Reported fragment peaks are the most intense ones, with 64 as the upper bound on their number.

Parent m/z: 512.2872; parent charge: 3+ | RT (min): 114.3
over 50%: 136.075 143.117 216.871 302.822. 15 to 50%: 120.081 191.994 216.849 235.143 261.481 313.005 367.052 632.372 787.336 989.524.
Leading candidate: GIVYIDEIDKITR
Confidence in the match: low
Precursor neutral mass: 1533.840 Da
Assigned peaks: 136.08: imm. Y | 143.12: a2 | 632.37: y5 | 989.52: y8

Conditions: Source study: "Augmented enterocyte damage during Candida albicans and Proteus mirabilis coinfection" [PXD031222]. Species in the dataset: Candida albicans and Proteus mirabilis HI4320. Recorded for this sample: strain: HI4320; medium: KBM cell culture medium; treatment: none (unconditioned medium); time: 5 h. Proteins were cut into peptides with trypsin. Data were collected on Q Exactive HF.